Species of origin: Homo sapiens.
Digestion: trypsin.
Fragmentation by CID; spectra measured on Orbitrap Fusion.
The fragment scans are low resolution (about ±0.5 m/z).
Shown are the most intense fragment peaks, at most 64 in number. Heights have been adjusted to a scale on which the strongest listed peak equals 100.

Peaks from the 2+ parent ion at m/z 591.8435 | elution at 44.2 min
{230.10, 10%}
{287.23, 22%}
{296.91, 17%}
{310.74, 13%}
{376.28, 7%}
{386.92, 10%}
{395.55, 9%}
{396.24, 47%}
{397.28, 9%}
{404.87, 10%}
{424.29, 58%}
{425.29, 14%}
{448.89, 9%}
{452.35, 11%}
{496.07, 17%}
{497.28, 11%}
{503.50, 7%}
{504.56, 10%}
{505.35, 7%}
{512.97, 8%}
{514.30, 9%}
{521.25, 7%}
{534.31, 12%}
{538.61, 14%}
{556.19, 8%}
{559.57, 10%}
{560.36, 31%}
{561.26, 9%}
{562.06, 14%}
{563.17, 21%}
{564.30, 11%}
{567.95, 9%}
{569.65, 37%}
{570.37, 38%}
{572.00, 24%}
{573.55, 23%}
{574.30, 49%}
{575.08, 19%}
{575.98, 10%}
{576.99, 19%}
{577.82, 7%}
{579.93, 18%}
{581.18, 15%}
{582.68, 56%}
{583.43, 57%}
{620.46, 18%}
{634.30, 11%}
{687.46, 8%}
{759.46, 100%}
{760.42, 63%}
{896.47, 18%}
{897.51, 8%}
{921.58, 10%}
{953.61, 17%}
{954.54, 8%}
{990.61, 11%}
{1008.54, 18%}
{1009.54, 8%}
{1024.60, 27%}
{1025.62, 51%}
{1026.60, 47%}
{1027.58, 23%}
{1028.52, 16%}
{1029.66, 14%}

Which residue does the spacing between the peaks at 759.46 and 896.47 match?
It works out to 137.01, which fits histidine (H) (residue mass 137.06).

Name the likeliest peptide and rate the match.
[TMT6plex]-GHPVSTLSR, 0.99

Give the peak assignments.
* 287.23 = b1
* 396.24 = a2
* 424.29 = b2
* 425.29 = b2 isotope
* 448.89 = y8^2
* 503.50 = b3-H2O
* 521.25 = b3
* 582.68 = parent-H2O^2
* 620.46 = b4
* 759.46 = y7
* 760.42 = y7 isotope
* 896.47 = y8
* 897.51 = y8 isotope
* 921.58 = b7
* 990.61 = b8-H2O
* 1008.54 = b8
* 1009.54 = b8 isotope

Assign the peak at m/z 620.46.
For m/z 620.46, the assignment is b4: the first 4 residues (GHPV), charge 1+.

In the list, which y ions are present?
y7 and y8.